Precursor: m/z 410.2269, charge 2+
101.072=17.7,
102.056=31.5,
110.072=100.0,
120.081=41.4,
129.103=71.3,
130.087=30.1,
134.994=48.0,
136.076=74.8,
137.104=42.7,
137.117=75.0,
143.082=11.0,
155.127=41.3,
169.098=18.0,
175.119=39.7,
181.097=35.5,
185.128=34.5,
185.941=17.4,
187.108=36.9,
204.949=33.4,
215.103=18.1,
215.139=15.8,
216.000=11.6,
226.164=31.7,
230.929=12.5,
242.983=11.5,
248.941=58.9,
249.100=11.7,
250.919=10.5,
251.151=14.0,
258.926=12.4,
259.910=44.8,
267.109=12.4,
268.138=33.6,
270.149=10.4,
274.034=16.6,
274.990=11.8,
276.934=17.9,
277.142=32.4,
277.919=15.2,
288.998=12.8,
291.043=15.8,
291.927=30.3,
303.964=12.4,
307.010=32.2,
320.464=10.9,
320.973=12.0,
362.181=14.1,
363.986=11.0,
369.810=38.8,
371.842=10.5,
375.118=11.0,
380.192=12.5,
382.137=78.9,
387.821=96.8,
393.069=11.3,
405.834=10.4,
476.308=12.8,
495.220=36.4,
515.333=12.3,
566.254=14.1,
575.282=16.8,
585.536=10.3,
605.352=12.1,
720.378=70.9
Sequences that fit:
#1 VDEHLAK(+8), probability 80%
#2 something unlisted, probability 20%
Peak labels: 102.06 imm(E) | 110.07 imm(H) | 137.12 y1-H2O | 155.13 y1 | 187.11 a2 | 215.10 b2 | 226.16 y2 | 476.31 y4 | 605.35 y5 | 720.38 y6

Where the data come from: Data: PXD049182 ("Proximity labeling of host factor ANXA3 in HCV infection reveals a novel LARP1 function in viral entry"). Conditions of this sample: organism: Homo sapiens; hepatitis C virus; strain: Huh7.5; material: cell lysate streptavidin pull-down; extract: biotinylated proteins, streptavidin enrichment, in-gel trypsin digest. Protease: trypsin. The instrument in this experiment was Q Exactive; ions were fragmented by HCD.